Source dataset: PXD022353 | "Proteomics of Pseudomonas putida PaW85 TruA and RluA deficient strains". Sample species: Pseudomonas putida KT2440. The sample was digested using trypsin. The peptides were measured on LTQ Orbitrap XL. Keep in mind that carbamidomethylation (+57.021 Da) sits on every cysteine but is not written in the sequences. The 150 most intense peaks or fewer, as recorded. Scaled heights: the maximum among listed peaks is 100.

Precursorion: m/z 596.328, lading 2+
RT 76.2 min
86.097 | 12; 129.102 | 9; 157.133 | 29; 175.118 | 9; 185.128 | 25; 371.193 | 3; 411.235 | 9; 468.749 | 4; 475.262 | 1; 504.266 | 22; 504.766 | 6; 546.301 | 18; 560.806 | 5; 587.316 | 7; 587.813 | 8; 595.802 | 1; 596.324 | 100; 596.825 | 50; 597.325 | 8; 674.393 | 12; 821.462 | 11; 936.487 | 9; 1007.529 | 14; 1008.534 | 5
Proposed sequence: ALADFKANSVR
Confidence: 0.99
Mods: none | Intensity explained: 97% | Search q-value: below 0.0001 | Protein: ATP-dependent RNA helicase RhlE (rhlE, Q88D48) | Organism: Pseudomonas putida | Order not shown by the fragments: N8-V10
Peak assignments: 596.324 prec(2+), 596.825 prec(2+) isotope, 157.133 a2, 185.128 b2, 504.266 y9(2+), 546.301 y5, 1007.529 y9, 674.393 y6, 86.097 immonium L/I, 821.462 y7, 411.235 y7(2+), 175.118 y1, 936.487 y8, 587.813 prec-NH3(2+), 597.325 prec(2+) 2nd isotope, 587.316 prec-H2O(2+), 504.766 y9(2+) isotope, 560.806 y10(2+), 1008.534 y9 isotope, 468.749 y8(2+), 371.193 b4, 475.262 y4